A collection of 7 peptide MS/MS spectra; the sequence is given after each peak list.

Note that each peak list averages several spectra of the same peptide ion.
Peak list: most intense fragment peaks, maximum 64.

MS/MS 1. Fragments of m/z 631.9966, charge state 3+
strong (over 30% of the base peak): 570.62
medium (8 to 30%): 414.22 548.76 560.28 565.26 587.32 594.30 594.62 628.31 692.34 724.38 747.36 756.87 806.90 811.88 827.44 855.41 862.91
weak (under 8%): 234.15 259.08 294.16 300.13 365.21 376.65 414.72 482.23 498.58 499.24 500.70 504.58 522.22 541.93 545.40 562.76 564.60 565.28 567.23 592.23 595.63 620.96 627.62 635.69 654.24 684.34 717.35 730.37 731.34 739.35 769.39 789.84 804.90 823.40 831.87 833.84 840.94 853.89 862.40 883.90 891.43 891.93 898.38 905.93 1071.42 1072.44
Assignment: LAPTQQFQQQHPAMLR (highly likely, 90%)
Intensity explained: 45%
Annotation:
m/z 294.16: y5^2+
m/z 300.13: internal PAM
m/z 365.21: b4-H2O
m/z 482.23: y8-NH3^2+
m/z 570.62: y14^3+
m/z 587.32: y5
m/z 594.30: y15^3+
m/z 594.62: y15^3+ M+1
m/z 628.31: y10^2+
m/z 692.34: y11^2+
m/z 724.38: y6
m/z 769.39: b7-NH3
m/z 806.90: y13^2+
m/z 855.41: y14^2+

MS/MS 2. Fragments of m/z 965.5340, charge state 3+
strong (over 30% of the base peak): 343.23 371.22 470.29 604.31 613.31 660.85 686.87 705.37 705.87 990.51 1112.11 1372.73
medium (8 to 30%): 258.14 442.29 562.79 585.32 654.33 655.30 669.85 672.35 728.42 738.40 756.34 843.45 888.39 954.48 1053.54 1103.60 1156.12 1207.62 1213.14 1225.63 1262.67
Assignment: ISGIVDSPNAVATIAIPTAIFDQDIKPK (highly likely, 90%)
Intensity explained: 66%
Annotation:
m/z 258.14: b3
m/z 343.23: a4
m/z 371.22: b4
m/z 442.29: a5
m/z 470.29: b5
m/z 585.32: b6
m/z 654.33: b7-H2O
m/z 672.35: b7
m/z 686.87: y12^2+
m/z 728.42: y6
m/z 843.45: y7
m/z 954.48: b10
m/z 990.51: y8
m/z 1053.54: b11
m/z 1103.60: y9
m/z 1112.11: y21^2+
m/z 1207.62: b13-H2O
m/z 1213.14: y23^2+
m/z 1225.63: b13
m/z 1262.67: y24^2+
m/z 1372.73: y12

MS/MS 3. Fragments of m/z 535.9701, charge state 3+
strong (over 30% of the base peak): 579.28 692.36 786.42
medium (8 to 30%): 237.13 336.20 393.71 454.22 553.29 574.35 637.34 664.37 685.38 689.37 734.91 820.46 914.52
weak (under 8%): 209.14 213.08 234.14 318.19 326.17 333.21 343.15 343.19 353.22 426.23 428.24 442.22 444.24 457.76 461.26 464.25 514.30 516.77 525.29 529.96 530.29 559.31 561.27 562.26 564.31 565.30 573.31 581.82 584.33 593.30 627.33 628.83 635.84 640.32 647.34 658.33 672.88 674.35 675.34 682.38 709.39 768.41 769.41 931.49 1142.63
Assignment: HVVQDLKPDIQVSK (almost certain, 99%)
Intensity explained: 91%
Annotation:
m/z 209.14: a2
m/z 213.08: internal PD
m/z 234.14: y2
m/z 237.13: b2
m/z 318.19: b3-H2O
m/z 326.17: internal PDI
m/z 333.21: y3
m/z 336.20: b3
m/z 343.15: internal VQD
m/z 393.71: y7^2+
m/z 428.24: internal IQVS
m/z 442.22: internal VVQD
m/z 444.24: y4-NH3
m/z 454.22: internal PDIQ
m/z 457.76: y8^2+
m/z 461.26: y4
m/z 464.25: b4
m/z 514.30: y9^2+
m/z 516.77: b9^2+
m/z 529.96: precursor-H2O^3+
m/z 530.29: precursor-NH3^3+
m/z 553.29: internal PDIQV
m/z 561.27: b5-H2O
m/z 562.26: b5-NH3
m/z 564.31: b10-H2O^2+
m/z 573.31: b10^2+
m/z 574.35: y5
m/z 579.28: b5
m/z 627.33: y11-NH3^2+
m/z 628.83: b11-NH3^2+
m/z 635.84: y11^2+
m/z 637.34: b11^2+
m/z 640.32: internal PDIQVS
m/z 664.37: a6
m/z 674.35: b6-H2O
m/z 675.34: b6-NH3
m/z 685.38: y12^2+
m/z 689.37: y6
m/z 692.36: b6
m/z 734.91: y13^2+
m/z 768.41: y7-H2O
m/z 769.41: y7-H2O M+1
m/z 786.42: y7
m/z 820.46: b7
m/z 914.52: y8
m/z 1142.63: y10

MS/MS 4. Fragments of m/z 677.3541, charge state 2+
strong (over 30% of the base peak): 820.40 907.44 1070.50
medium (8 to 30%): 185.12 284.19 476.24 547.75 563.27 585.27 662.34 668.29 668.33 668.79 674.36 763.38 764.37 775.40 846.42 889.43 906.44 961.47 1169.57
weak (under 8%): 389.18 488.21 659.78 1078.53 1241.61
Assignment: IAVYSGTVSATER (almost certain, 99%)
Intensity explained: 67%
Annotation:
m/z 185.12: b2
m/z 284.19: b3
m/z 476.24: y4
m/z 563.27: y5
m/z 662.34: y6
m/z 668.33: precursor-H2O^2+
m/z 763.38: y7
m/z 820.40: y8
m/z 889.43: y9-H2O
m/z 907.44: y9
m/z 1070.50: y10
m/z 1169.57: y11

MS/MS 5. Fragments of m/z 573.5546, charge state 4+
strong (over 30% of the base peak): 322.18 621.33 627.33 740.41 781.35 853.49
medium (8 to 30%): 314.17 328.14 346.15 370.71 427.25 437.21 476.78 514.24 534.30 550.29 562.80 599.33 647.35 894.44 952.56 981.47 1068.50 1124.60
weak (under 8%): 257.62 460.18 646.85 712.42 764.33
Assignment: HAHPALLLVDGVSSIC[Carbamidomethyl]ALDFR (almost certain, 99%)
Intensity explained: 100%
Annotation:
m/z 257.62: b5^2+
m/z 314.17: b6^2+
m/z 322.18: y2
m/z 328.14: b3-H2O
m/z 346.15: b3
m/z 370.71: b7^2+
m/z 427.25: b8^2+
m/z 437.21: y3
m/z 460.18: internal C[Carbamidomethyl]ALD
m/z 476.78: b9^2+
m/z 514.24: b5
m/z 534.30: b10^2+
m/z 550.29: y4
m/z 562.80: b11^2+
m/z 599.33: a6
m/z 621.33: y5
m/z 627.33: b6
m/z 646.85: b13-H2O^2+
m/z 647.35: b13-H2O^2+ M+1
m/z 712.42: a7
m/z 740.41: b7
m/z 764.33: y6-NH3
m/z 781.35: y6
m/z 853.49: b8
m/z 894.44: y7
m/z 952.56: b9
m/z 981.47: y8
m/z 1068.50: y9
m/z 1124.60: b11

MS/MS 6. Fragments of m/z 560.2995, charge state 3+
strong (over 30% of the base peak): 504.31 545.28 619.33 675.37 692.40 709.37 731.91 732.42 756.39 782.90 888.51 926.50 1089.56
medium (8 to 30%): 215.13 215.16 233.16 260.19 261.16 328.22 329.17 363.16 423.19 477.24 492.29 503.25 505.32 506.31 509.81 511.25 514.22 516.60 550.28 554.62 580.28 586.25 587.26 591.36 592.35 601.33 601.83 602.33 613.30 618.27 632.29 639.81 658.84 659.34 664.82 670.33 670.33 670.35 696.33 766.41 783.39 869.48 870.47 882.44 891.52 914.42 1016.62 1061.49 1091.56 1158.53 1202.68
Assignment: IFTN[Deamidated]LYGLHDPFLK (almost certain, 99%)
Intensity explained: 37%
Annotation:
m/z 233.16: a2
m/z 260.19: y2
m/z 261.16: b2
m/z 423.19: internal GLHD
m/z 477.24: b4
m/z 504.31: y4
m/z 505.32: y4 M+1
m/z 506.31: y4 M+2
m/z 545.28: y9^2+
m/z 554.62: precursor-NH3^3+
m/z 601.33: y5-H2O
m/z 601.83: y10^2+
m/z 602.33: y5-NH3
m/z 619.33: y5
m/z 659.34: y11^2+
m/z 756.39: y6
m/z 783.39: y13^2+
m/z 869.48: y7
m/z 926.50: y8
m/z 1089.56: y9
m/z 1158.53: b10-NH3

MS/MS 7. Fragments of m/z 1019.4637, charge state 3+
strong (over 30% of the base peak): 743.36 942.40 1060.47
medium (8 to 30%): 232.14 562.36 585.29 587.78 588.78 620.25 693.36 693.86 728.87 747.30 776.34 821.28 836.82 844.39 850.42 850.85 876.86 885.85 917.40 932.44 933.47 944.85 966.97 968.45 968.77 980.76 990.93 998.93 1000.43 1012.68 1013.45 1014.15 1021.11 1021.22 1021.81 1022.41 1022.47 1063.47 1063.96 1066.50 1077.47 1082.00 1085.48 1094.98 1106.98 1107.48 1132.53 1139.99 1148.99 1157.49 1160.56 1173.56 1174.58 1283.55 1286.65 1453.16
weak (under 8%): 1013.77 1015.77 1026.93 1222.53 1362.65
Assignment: LFFHDC[Carbamidomethyl]FVEGC[Carbamidomethyl]DGSVLIESTPGNQAEK (highly likely, 90%)
Intensity explained: 46%
Annotation:
m/z 693.36: y13^2+
m/z 693.86: y13^2+ M+1
m/z 743.36: y7
m/z 844.39: y8
m/z 876.86: b15-H2O^2+
m/z 885.85: b15^2+
m/z 942.40: b16^2+
m/z 998.93: b17^2+
m/z 1013.45: precursor-H2O^3+
m/z 1013.77: precursor-NH3^3+
m/z 1060.47: y10
m/z 1063.47: b18^2+
m/z 1063.96: b18^2+ M+1
m/z 1066.50: b8
m/z 1106.98: b19^2+
m/z 1107.48: b19^2+ M+1
m/z 1157.49: b20^2+
m/z 1173.56: y11
m/z 1174.58: y11 M+1
m/z 1286.65: y12

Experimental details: Origin (species): Zea mays. MS2 fragmentation method: CID.